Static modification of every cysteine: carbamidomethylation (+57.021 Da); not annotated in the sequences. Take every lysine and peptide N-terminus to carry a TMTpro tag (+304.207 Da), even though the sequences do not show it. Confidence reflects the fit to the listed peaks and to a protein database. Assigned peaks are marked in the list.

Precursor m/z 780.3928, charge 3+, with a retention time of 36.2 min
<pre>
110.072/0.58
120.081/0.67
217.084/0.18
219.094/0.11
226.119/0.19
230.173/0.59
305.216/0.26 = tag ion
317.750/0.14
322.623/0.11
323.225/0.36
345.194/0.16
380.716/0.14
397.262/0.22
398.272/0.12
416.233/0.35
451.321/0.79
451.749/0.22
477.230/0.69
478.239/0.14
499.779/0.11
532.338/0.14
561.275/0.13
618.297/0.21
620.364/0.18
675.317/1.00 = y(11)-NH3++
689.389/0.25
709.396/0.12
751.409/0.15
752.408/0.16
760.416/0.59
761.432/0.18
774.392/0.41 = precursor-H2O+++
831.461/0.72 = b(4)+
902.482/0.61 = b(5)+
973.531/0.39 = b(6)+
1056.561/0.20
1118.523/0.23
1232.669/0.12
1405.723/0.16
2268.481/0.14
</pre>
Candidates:
- TYYVAAVEVEWDYSPSR - low

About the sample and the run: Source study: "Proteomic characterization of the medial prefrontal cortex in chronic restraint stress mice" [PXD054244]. The sample originates from Mus musculus. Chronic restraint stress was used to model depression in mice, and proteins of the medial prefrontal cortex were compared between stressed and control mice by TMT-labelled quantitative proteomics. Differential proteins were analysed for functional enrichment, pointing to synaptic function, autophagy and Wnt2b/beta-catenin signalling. Conditions of this sample: material: medial prefrontal cortex. Cleavage enzyme: trypsin. Spectrometer: Orbitrap Fusion Lumos.